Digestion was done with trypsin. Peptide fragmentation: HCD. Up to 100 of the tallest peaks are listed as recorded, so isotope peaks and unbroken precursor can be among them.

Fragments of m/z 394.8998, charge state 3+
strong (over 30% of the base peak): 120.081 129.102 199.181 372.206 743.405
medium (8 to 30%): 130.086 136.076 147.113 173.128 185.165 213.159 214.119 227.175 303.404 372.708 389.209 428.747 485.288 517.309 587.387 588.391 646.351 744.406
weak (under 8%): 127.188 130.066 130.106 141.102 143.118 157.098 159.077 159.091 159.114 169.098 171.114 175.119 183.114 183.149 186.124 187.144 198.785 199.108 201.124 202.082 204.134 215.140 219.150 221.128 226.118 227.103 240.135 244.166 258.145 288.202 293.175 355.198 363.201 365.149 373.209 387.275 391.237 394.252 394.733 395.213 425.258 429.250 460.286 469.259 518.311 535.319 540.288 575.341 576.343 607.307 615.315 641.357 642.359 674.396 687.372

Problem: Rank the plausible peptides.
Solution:
1. GGVLLPEKGQGK - near certain, 99%

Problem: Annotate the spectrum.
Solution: 129.102 [y1-H2O], 130.086 [y1-NH3], 130.106 [y1-H2O isotope], 147.113 [y1], 157.098 [internal GV], 185.165 [internal VL-CO], 186.124 [a3], 199.108 [internal PE-CO], 199.181 [internal LL-CO], 204.134 [y2], 213.159 [internal VL], 214.119 [b3], 227.103 [internal PE], 227.175 [internal LL], 240.135 [internal EK-H2O], 258.145 [internal EK], 355.198 [internal PEK], 363.201 [y7-H2O 2+], 372.206 [y7 2+], 372.708 [y7 2+ isotope], 373.209 [y7 2+ 2nd isotope], 428.747 [y8 2+], 429.250 [y8 2+ isotope], 485.288 [y9 2+], 517.309 [y5], 518.311 [y5 isotope], 646.351 [y6], 743.405 [y7], 744.406 [y7 isotope]

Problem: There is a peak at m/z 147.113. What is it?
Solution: The peak at m/z 147.113 comes from y1, that is, the last residue (K), charge 1+.